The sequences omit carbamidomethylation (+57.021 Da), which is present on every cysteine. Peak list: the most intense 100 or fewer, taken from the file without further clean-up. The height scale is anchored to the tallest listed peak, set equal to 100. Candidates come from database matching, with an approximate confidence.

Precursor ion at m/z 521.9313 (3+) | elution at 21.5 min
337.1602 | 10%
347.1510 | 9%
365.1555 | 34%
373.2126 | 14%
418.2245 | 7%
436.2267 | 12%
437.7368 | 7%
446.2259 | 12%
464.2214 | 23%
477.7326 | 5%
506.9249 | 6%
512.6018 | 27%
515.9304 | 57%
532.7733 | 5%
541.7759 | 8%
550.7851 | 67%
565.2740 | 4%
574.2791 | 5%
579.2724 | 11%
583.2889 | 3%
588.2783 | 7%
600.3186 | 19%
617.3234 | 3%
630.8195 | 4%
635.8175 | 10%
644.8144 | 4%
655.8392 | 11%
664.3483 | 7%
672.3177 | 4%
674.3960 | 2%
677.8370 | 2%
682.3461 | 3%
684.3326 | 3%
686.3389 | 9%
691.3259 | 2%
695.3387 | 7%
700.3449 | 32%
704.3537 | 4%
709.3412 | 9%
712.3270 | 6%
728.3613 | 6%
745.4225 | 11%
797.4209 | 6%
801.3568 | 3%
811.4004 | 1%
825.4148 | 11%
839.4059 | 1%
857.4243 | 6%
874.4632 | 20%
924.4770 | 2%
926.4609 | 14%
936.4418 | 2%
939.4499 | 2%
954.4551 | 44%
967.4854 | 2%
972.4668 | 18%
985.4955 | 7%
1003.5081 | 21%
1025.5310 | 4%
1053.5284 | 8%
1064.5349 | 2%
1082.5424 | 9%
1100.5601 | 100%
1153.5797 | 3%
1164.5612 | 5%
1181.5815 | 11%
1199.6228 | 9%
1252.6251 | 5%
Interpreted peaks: y6 at 745.4225; y6++ at 373.2126; y7 at 874.4632; y7++ at 437.7368; y8 at 1003.5081; y9 at 1100.5601; y9++ at 550.7851; y10 at 1199.6228; y10++ at 600.3186; y11++ at 664.3483; b3 at 365.1555; b4 at 464.2214; b10++ at 588.2783; b11++ at 644.8144; b12++ at 709.3412; y8-H2O at 985.4955; y9-H2O at 1082.5424; y9-H2O++ at 541.7759; y11-NH3++ at 655.8392; b3-H2O at 347.1510; b6-H2O at 672.3177; b7-H2O at 801.3568; b10-H2O++ at 579.2724; b11-H2O++ at 635.8175; a3 at 337.1602; parent-H2O+++ at 515.9304; int(PEEAR) at 583.2889; int(PEEARE) at 712.3270
Potential peptides:
#1 (fo)-HAQVPEEARELEK | 85%
Elemental formula: C66H106N20O24
Calculated mass: 1562.7689 Da
Precursor mass error: +2.0 ppm
Matched intensity: 62%
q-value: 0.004
Protein: Chaperone protein ClpC1, chloroplastic (CLPC1, Q9FI56)
Location: 500-512
Protein's organism: Arabidopsis thaliana
Order not shown by the fragments: H1-A2, A8-E10

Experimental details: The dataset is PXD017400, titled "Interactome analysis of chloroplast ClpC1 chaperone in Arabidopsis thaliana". The sample was taken from Arabidopsis thaliana. Recorded for this sample: material: rosette leaf, StrepTactin affinity eluate. Peptides were produced with trypsin as the protease. Note that the instrument was Q Exactive.